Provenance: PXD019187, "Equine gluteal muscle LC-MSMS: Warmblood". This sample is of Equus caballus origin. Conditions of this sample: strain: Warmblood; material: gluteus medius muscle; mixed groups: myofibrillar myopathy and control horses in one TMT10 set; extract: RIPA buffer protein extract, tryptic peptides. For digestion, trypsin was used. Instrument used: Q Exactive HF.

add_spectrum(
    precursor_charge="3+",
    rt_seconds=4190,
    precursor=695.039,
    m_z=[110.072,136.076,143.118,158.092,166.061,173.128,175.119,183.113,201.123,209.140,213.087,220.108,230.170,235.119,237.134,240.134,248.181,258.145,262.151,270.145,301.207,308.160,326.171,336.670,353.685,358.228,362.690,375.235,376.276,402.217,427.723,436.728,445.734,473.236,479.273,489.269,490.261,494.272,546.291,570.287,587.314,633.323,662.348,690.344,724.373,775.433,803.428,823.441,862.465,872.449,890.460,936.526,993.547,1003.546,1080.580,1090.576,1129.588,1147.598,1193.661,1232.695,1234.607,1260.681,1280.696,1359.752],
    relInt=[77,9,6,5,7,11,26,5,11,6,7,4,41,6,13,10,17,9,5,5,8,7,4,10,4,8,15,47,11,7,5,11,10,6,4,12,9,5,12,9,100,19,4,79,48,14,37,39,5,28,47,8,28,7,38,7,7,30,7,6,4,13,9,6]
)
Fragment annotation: 110.072 = imm. H, 158.092 = y1-NH3, 173.128 = internal-LS-CO, 175.119 = y1, 183.113 = internal-LS-H2O, 201.123 = internal-LS, 209.140 = internal-VH-CO, 213.087 = internal-PD, 230.170 = cleaved tag, 235.119 = internal-HP, 237.134 = internal-VH, 240.134 = internal-SGL-H2O, 258.145 = internal-SGL, 262.151 = y2, 301.207 = b1, 326.171 = internal-PDL, 353.685 = y6-H2O^2+, 358.228 = b2, 362.690 = y6^2+, 375.235 = y3, 473.236 = y4-NH3, 489.269 = b3, 490.261 = y4, 546.291 = b4, 570.287 = y5-NH3, 587.314 = y5, 633.323 = b5, 662.348 = a6, 690.344 = b6, 724.373 = y6, 775.433 = a7, 803.428 = b7, 823.441 = y7, 862.465 = a8, 872.449 = b8-H2O, 890.460 = b8, 936.526 = y8, 993.547 = y9, 1003.546 = b9, 1080.580 = y10, 1090.576 = b10, 1129.588 = b11-H2O, 1147.598 = b11, 1193.661 = y11, 1232.695 = a12, 1260.681 = b12, 1280.696 = y12, 1359.752 = b13
Candidates, best first:
#1 (+229.16)-AGMGSGLSLSGIVHPDLSR 99%
Mods: a TMT 6/10/11-plex tag on the N-terminus
Calculated mass: 2082.1095 Da
Explained intensity: 89%
Bond coverage: 18 of 18
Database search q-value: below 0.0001
From protein: Very long-chain specific acyl-CoA dehydrogenase, mitochondrial (ACADVL, A0A3Q2H2J1)
Species: Equus caballus
Observed mass: 2082.095 Da